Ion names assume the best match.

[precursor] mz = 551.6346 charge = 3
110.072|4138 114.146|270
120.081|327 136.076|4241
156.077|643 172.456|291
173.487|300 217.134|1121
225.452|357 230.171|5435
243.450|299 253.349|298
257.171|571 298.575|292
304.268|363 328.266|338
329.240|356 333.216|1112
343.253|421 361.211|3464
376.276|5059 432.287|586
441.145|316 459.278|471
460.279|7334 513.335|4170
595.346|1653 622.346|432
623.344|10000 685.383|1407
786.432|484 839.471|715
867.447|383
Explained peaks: 376.276 y(1) +K(tmt), 513.335 y(2) +H, 257.171 y(2)^2+, 685.383 y(4) +GD, 786.432 y(5) +T, 361.211 b(1) +(tmt)-M, 460.279 b(2) +V, 623.344 b(3) +Y, 333.216 a(1), 432.287 a(2), 595.346 a(3), 110.072 imm. H, 120.081 imm. F, 136.076 imm. Y, 230.171 tag ion
Call: (tmt)-MVYPFTGDHK(tmt) - confident
Molecular formula: C71[13C]8H119N15[15N]2O19S
Monoisotopic mass: 1651.8798 Da
Precursor mass error: +1.3 ppm
Share of listed intensity explained: 87%
Protein: ATP-citrate synthase (ACLY, P53396)
Species: Homo sapiens
Cleavage: one end was not made by the enzyme
Order taken from the database: P4-F5, G7-D8

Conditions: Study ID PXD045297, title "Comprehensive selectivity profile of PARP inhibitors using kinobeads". The sample material stems from Homo sapiens. Recorded for this sample: material: lysate mix of HEK293, K-562, HepG2 cells and placenta; method: kinobeads pull-down, TMT labelled. The digesting enzyme was trypsin.